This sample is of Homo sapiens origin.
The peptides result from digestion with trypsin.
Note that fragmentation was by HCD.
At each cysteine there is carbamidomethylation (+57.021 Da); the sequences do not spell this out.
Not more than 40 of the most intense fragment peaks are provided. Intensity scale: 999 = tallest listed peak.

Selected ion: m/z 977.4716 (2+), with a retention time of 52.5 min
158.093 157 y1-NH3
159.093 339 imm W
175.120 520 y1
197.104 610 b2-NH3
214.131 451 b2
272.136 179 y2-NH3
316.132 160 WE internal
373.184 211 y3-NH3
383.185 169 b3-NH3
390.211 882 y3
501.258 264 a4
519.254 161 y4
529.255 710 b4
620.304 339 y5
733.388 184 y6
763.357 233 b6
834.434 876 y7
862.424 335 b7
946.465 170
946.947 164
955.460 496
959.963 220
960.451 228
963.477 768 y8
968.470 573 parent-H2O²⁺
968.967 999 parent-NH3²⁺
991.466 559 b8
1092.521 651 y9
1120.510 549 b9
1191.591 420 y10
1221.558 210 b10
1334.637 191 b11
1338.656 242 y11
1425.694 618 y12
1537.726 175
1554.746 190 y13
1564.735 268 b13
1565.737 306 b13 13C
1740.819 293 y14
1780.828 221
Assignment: GRWESFVEETLTETNR (very high)
Chemical formula: C84H128N24O30 | Calculated monoisotopic mass: 1952.9228 Da | Observed mass: 1952.929 Da